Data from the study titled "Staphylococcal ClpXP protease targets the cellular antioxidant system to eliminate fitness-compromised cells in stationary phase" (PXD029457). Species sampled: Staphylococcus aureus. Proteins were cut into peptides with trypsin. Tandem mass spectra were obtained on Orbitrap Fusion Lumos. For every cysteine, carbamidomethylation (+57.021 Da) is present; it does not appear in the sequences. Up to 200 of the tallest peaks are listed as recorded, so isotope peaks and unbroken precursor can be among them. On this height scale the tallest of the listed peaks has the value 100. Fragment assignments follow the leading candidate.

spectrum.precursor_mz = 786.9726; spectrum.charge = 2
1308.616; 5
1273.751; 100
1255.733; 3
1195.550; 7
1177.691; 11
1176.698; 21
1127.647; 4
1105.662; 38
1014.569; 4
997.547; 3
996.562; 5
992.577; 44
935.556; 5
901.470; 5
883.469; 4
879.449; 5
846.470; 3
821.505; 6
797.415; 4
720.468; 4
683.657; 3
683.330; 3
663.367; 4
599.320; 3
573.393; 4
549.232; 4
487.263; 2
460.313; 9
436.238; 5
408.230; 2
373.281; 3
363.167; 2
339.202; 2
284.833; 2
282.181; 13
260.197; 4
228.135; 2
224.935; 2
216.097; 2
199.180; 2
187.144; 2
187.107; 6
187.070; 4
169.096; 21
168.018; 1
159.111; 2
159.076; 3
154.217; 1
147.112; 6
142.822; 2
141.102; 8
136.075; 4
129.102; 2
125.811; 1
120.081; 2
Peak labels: 147.112 y1 +K; 260.197 y2 +I; 373.281 y3 +L; 460.313 y4 +S; 573.393 y5 +L; 720.468 y6 +F; 821.505 y7 +T; 935.556 y8 +N; 992.577 y9 +G; 1105.662 y10 +L; 1176.698 y11 +A; 1273.751 y12 +P; 187.107 b2 +VS; 129.102 y1-H2O; 1255.733 y12-H2O; 169.096 b2-H2O; 282.181 b3-H2O; 159.111 a2; 216.097 internal NT; 339.202 internal PALG; 363.167 internal NTF; 120.081 immonium F; 1177.691 y11 13C
Candidate peptides:
- VSIPALGNTFLSLIK - 99%
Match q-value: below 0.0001
Measured neutral mass: 1571.931 Da
Apparently also in the isolation window: DASQFVQYLLSNDTDNLTTSK, 3+, precursor 787.38. Ions: 187.070 b2; 436.238 y4; 549.232 b5; 663.367 y6; 1195.550 y11